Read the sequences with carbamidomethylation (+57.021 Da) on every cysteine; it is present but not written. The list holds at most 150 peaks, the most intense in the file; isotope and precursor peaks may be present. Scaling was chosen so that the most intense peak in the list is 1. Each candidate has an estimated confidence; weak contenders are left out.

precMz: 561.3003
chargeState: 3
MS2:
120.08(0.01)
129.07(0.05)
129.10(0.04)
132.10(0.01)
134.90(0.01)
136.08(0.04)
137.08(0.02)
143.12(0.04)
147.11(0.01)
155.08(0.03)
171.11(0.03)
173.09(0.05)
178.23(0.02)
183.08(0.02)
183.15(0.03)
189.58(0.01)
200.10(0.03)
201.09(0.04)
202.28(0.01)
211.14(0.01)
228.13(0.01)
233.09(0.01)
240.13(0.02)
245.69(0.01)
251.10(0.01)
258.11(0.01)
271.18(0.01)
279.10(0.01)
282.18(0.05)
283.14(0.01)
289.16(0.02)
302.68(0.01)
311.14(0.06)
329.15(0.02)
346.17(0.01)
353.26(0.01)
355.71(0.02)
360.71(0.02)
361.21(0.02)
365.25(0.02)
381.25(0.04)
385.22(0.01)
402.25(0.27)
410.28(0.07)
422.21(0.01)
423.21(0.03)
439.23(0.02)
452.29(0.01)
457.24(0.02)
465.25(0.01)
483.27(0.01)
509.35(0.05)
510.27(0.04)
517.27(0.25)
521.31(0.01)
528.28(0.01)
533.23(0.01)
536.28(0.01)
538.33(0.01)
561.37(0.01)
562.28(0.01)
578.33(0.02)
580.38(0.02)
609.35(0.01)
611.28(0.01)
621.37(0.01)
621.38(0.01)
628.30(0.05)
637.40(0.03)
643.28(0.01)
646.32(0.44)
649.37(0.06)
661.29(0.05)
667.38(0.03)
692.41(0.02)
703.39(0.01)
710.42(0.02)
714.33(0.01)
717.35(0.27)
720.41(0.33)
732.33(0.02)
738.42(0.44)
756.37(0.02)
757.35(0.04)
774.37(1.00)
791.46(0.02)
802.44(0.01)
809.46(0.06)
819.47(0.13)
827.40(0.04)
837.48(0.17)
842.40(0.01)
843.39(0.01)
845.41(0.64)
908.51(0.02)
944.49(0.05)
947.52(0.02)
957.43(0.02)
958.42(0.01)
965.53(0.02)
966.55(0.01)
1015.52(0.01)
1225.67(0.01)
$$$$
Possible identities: {"EAQKPIAVAGAEDNRL": "99%"}
Modified residues: none
Molecular formula: C71H120N22O25
Monoisotopic mass: 1680.8795 Da
Error: -0.3 ppm
Share of listed intensity explained: 84%
Protein match: alpha-1,2-Mannosidase (LOC113500731, A0A7E5W9V0)
Residues: 653-668
Taxon: Trichoplusia ni
Annotated peaks:
129.07  internal-AG
132.10  y1
143.12  internal-AV-CO
171.11  internal-AV
173.09  a2
183.08  b2-H2O
183.15  internal-PI-CO
200.10  internal-AQ
201.09  b2
211.14  internal-PI
228.13  internal-VAG
258.11  internal-GAE
271.18  y2-NH3
282.18  internal-PIA
311.14  b3-H2O
329.15  b3
360.71  b7-H2O 2+
381.25  internal-PIAV
385.22  y3-NH3
402.25  y3
423.21  y8 2+
439.23  b4-H2O
452.29  internal-PIAVA
457.24  b4
483.27  b10 2+
517.27  y4
536.28  b5-H2O
628.30  y5-H2O
646.32  y5
649.37  b6-H2O
667.38  b6
710.42  a7
717.35  y6
720.41  b7-H2O
738.42  b7
756.37  y7-H2O
757.35  y7-NH3
774.37  y7
819.47  b8-H2O
827.40  y8-H2O
837.48  b8
845.41  y8
908.51  b9
944.49  y9
947.52  b10-H2O
965.53  b10
1015.52  y10
1225.67  y12

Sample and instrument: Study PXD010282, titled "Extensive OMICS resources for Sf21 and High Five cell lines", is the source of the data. The study's record names Spodoptera frugiperda and Trichoplusia ni. Proteolysis was carried out with trypsin. Multiply charged fragments may be listed at their singly charged m/z, since the data were charge-deconvoluted.